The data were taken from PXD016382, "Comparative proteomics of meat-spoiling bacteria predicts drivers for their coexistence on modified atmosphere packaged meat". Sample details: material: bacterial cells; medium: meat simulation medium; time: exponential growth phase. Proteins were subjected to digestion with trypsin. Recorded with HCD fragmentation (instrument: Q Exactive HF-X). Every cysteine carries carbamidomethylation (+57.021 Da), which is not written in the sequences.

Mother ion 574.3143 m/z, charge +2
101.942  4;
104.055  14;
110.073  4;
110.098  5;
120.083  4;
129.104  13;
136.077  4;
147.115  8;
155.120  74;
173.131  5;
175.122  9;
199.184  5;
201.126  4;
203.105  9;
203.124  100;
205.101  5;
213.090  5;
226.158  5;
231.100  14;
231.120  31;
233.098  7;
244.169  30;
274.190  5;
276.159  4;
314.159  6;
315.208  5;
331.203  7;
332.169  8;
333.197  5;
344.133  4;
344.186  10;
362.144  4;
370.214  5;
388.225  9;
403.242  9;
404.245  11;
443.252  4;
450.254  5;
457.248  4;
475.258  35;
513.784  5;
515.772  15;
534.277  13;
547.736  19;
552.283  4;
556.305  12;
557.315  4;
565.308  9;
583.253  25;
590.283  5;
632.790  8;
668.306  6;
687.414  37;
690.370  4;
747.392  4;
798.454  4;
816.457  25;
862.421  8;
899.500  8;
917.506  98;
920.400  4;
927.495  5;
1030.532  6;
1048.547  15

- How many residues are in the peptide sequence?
  Residue count: 11.

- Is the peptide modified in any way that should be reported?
  No reportable modification.

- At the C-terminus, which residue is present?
  The residue is lysine (K).

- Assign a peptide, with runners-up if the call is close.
  VMTELVSGSPK - 99%

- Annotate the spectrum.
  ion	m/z
a2	203.124
y9	917.506
y7	687.414
y5	475.258
b2	231.120
y2	244.169
y8	816.457
y10-H2O++	515.772
y10	1048.547
imm(M)	104.055
int TE	231.100
y1-H2O	129.104
int TEL	344.186
y4	388.225
int TE-CO	203.105
p-H2O++	565.308
y1	147.115
b3	332.169
y9-H2O	899.500
int MT	233.098
y3	331.203
y10-H2O	1030.532
b3-H2O	314.159
y4-H2O	370.214
int TE-H2O	213.090
int MT-CO	205.101
y2-H2O	226.158
y9-H2O++	450.254
int MTE	362.144
y8-H2O	798.454
y5-H2O	457.248
int MTE-H2O	344.133